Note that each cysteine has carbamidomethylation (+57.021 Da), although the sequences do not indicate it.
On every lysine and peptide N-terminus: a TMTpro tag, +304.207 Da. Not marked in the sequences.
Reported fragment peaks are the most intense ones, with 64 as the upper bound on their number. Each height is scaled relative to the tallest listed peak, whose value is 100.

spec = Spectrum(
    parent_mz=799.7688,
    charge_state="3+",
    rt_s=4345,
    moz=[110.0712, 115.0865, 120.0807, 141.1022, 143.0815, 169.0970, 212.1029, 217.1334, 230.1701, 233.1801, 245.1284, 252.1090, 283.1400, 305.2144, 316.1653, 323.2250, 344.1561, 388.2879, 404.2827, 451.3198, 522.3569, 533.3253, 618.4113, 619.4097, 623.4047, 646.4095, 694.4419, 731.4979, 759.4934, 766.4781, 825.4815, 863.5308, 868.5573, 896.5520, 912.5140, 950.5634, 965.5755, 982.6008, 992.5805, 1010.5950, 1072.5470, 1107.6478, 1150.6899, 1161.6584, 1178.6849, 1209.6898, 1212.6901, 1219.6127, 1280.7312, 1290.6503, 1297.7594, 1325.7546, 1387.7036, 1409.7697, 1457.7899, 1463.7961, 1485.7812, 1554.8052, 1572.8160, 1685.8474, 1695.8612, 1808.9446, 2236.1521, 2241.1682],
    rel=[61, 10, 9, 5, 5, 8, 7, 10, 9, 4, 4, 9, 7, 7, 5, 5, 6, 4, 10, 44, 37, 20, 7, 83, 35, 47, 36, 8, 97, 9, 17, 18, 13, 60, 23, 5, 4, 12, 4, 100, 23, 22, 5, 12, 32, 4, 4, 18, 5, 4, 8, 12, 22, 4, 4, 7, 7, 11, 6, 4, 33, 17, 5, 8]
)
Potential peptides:
1) VELLHNPAFCSMATAK | 0.99
Chemical formula: C94[13C]14H175N23[15N]4O29S2 | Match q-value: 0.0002 | Protein: Complement C3 (C3, P01026) | Organism: Rattus norvegicus | Residues whose order the peaks leave open: none
Fragment annotation: 110.0712 (H immonium) | 120.0807 (F immonium) | 141.1022 (int PA-28) | 169.0970 (int PA) | 212.1029 (int NP) | 252.1090 (int HN) | 283.1400 (int NPA) | 305.2144 (whole tag) | 316.1653 (int PAF) | 404.2827 (b1) | 451.3198 (y1) | 522.3569 (y2) | 533.3253 (b2) | 618.4113 (a3) | 623.4047 (y3) | 646.4095 (b3) | 694.4419 (y4) | 731.4979 (a4) | 759.4934 (b4) | 825.4815 (y5) | 868.5573 (a5) | 896.5520 (b5) | 912.5140 (y6) | 982.6008 (a6) | 992.5805 (b6-18) | 1010.5950 (b6) | 1072.5470 (y7) | 1107.6478 (b7) | 1150.6899 (a8) | 1161.6584 (b8-17) | 1178.6849 (b8) | 1219.6127 (y8) | 1290.6503 (y9) | 1297.7594 (a9) | 1325.7546 (b9) | 1387.7036 (y10) | 1457.7899 (a10) | 1485.7812 (b10) | 1554.8052 (b11-18) | 1572.8160 (b11) | 1685.8474 (b12-18)

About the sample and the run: Organism: Rattus norvegicus. Sample details: material: hippocampus; time: young adult (8 weeks old at start); tmt mix: ethanol gavage and water gavage rats; fraction: 14. Proteolysis was carried out with trypsin. Source instrument: Q Exactive HF.